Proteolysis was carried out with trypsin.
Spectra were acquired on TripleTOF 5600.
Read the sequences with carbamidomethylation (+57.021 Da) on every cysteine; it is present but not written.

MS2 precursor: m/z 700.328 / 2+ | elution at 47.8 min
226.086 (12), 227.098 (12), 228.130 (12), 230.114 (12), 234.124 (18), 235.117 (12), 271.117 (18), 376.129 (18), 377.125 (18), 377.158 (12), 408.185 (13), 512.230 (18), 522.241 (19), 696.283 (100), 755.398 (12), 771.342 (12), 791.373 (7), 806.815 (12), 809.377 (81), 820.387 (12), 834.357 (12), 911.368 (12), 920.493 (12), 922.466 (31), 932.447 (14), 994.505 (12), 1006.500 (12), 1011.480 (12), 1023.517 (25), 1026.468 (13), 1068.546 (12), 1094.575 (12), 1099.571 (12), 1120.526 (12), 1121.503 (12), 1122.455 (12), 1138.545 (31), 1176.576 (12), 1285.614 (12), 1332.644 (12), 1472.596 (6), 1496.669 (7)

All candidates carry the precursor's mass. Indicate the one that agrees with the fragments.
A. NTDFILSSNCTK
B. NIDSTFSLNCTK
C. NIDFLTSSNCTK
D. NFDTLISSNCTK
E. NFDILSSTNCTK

D, i.e. NFDTLISSNCTK. The matched b and y ions number 5 for A, 4 for B, 4 for C, 7 for D and 5 for E.

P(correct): 0.99
Interpreted peaks: 408.185 (y3); 522.241 (y4); 809.377 (y7); 922.466 (y8); 1023.517 (y9); 1138.545 (y10); 1285.614 (y11); 791.373 (y7-H2O); 1006.500 (y9-NH3); 1120.526 (y10-H2O); 1121.503 (y10-NH3); 234.124 (a2); 376.129 (internal NCT)